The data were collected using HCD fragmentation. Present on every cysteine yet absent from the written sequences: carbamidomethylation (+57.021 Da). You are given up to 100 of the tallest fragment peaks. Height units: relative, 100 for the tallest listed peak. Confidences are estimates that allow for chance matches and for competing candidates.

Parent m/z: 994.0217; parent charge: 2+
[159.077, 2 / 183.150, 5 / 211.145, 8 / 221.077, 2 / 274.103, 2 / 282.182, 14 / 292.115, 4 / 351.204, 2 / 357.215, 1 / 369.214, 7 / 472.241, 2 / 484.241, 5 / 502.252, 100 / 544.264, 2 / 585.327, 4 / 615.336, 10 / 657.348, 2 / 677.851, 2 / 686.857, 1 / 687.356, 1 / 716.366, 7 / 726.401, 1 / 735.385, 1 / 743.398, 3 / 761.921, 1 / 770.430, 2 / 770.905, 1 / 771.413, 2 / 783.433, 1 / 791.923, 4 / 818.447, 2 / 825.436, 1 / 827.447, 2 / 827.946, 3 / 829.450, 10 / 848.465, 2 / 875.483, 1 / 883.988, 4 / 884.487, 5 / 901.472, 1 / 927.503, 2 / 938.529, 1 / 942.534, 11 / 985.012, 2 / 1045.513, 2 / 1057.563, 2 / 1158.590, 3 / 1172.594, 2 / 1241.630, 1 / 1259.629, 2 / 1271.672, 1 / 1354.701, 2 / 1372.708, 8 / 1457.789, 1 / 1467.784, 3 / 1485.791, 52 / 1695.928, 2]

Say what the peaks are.
ion	m/z
internal-AS	159.077
internal-LP-CO	183.150
internal-LP	211.145
y2	221.077
y3-H2O	274.103
internal-PLA	282.182
y3	292.115
b3	357.215
internal-PLAS	369.214
b4	472.241
y5-H2O	484.241
y5	502.252
b5	585.327
y6	615.336
b12-H2O^2+	677.851
b12^2+	686.857
b12^2+ isotope	687.356
b6	716.366
b13^2+	743.398
b14^2+	791.923
b7	829.450
b15^2+	848.465
b16^2+	883.988
b16^2+ isotope	884.487
b17^2+	927.503
b8	942.534
parent-H2O^2+	985.012
y10	1045.513
b9	1057.563
y11	1158.590
b10	1172.594
b11	1259.629
y12	1271.672
b12-H2O	1354.701
b12	1372.708
a13	1457.789
b13-H2O	1467.784
b13	1485.791
b15	1695.928

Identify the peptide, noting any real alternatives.
KDLDLMLLDDSLLPLASD (prob. 0.99)

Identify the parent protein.
Transcription factor EB (TFEB, P19484), residues 431 to 448.

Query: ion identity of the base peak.
Ion y5 is the peak at m/z 502.252: the last 5 residues (PLASD), charge 1+.

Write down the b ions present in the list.
b3, b4, b5, b6, b7, b8, b9, b10, b11, b12, b13, b14, b15, b16 and b17.

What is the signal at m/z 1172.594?
The identity of the m/z 1172.594 peak is b10: the first 10 residues (KDLDLMLLDD), charge 1+.